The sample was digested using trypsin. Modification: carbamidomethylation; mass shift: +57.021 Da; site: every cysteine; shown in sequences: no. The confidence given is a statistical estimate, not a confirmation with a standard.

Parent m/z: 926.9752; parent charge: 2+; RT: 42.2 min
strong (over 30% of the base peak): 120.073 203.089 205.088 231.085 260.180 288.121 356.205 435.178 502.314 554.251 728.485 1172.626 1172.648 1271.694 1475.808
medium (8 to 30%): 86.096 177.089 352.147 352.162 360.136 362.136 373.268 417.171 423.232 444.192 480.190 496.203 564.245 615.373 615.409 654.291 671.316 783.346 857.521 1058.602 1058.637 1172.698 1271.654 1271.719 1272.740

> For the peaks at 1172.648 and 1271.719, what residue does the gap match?
Subtraction gives 99.071, which matches the residue mass of valine (V) (99.068).

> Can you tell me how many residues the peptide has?
Number of residues: 16.

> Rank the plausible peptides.
1. TEFGFVNSNELLEILK [99%]

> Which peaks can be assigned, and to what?
502.314 = y4, 615.409 = y5 +L, 728.485 = y6 +L, 857.521 = y7 +E, 1058.602 = y9 +SN, 1172.648 = y10 +N, 1271.719 = y11 +V, 1475.808 = y13 +GF, 435.178 = b4, 417.171 = b4-H2O, 564.245 = b5-H2O, 352.162 = internal-FGF, 86.096 = Imm-L/I